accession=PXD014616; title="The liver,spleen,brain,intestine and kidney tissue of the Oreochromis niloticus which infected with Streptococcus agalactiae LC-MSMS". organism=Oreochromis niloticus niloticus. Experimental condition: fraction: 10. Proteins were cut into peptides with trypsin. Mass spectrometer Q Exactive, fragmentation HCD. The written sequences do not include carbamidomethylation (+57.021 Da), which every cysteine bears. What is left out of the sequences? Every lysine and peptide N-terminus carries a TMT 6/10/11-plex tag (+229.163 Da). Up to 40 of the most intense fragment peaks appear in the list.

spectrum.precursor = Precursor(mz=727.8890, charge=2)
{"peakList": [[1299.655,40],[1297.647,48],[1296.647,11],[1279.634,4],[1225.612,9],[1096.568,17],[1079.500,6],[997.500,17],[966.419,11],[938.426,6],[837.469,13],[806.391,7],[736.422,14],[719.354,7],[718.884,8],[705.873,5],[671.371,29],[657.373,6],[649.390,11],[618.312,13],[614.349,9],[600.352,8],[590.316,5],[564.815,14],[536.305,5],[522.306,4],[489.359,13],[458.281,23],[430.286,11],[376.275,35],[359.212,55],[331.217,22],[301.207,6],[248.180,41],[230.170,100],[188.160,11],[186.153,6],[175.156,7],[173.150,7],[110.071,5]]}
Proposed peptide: EVCTSCLK [99%]
Modifications: only the fixed ones | Molecular formula: C55[13C]8H109N13[15N]2O19S2 | Monoisotopic mass: 1453.7675 Da | Precursor error: -2.8 ppm | Organism: Oreochromis niloticus | Residues the ladder does not order: none
Annotated peaks: y1+ = 376.28; y2+ = 489.36; y3+ = 649.39; y4+ = 736.42; y5+ = 837.47; y6+ = 997.50; y7+ = 1096.57; b1+ = 359.21; b2+ = 458.28; b3+ = 618.31; b4+ = 719.35; b5+ = 806.39; b6+ = 966.42; b7+ = 1079.50; a1+ = 331.22; a2+ = 430.29; a3+ = 590.32; a6+ = 938.43; prec-H2O++ = 718.88; tag ion = 230.17